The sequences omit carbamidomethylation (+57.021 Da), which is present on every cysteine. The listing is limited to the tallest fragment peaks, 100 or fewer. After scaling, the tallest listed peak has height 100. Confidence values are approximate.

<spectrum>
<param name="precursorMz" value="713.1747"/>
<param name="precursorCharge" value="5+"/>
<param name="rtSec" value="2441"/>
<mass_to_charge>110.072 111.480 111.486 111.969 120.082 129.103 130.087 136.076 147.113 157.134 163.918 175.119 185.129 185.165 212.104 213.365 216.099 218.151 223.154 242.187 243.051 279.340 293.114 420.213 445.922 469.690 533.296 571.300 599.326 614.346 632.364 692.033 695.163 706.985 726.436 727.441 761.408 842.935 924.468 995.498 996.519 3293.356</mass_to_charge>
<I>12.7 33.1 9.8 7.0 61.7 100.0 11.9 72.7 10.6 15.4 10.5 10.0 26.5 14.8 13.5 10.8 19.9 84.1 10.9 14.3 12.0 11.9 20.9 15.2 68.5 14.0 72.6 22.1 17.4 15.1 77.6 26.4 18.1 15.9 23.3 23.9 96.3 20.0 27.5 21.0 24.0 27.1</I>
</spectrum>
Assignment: LALKYHPDKNPNEGEKFKQISQAYEVLSDAK isolated at M+1
Confidence: strong, 85%
Runners-up: other, very weak, 15%
PTMs: none
Molecular formula: C160H250N42O50
Backbone bonds with an ion: 9 of 30
Source protein: DnaJ homolog subfamily A member 1 (DNAJA1, P31689)
Residues: 29-59
Taxon: Homo sapiens
Neutral mass: 3560.837 Da (M+1 peak)
Order not fixed by the main ion series: L1-A2, L3-H6, P7-A23, S28-D29
Identified fragments: imm(H) at 110.072, imm(F) at 120.082, y1-18 at 129.103, y1-17 at 130.087, imm(Y) at 136.076, y1 at 147.113, a2 at 157.134, b2 at 185.129, NP internal at 212.104, SQ internal at 216.099, y2 at 218.151, LK internal at 242.187, YE internal at 293.114, y4 at 420.213, y5 at 533.296, y6 at 632.364, b6 at 726.436, b6 isotope at 727.441, y7 at 761.408, y8 at 924.468

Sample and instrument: The sample was sourced from Homo sapiens. The peptides result from digestion with trypsin. Fragmentation | HCD.